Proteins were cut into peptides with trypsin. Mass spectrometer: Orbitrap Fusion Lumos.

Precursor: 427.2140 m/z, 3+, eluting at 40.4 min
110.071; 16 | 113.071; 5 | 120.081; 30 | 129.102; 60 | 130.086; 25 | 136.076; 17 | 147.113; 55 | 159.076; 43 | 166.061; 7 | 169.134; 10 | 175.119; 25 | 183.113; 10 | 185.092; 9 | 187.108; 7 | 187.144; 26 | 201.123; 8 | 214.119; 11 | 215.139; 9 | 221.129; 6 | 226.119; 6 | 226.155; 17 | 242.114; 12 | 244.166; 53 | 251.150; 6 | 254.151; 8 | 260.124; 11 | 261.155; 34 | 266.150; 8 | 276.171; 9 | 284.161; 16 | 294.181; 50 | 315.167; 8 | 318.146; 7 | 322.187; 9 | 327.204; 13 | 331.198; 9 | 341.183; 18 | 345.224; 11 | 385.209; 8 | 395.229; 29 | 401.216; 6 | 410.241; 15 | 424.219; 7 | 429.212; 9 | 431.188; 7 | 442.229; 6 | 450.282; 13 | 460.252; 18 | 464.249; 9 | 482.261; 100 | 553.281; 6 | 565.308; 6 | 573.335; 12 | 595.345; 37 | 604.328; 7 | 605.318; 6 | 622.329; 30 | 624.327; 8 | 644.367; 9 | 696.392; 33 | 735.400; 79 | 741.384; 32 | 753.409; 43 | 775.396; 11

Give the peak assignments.
immonium F: 120.081
y1: 175.119
y2: 322.187
y3: 450.282
y4: 565.308
y5: 622.329

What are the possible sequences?
DDKDAIGDKFR
Reliability: 99%
Another precursor seems to contribute: TGTISTFK/2 at m/z 427.73, with y1 147.113, b2 159.076, b3 260.124, y2 294.181, y3 395.229, y4 482.261, y5 595.345, y6 696.392, y7 753.409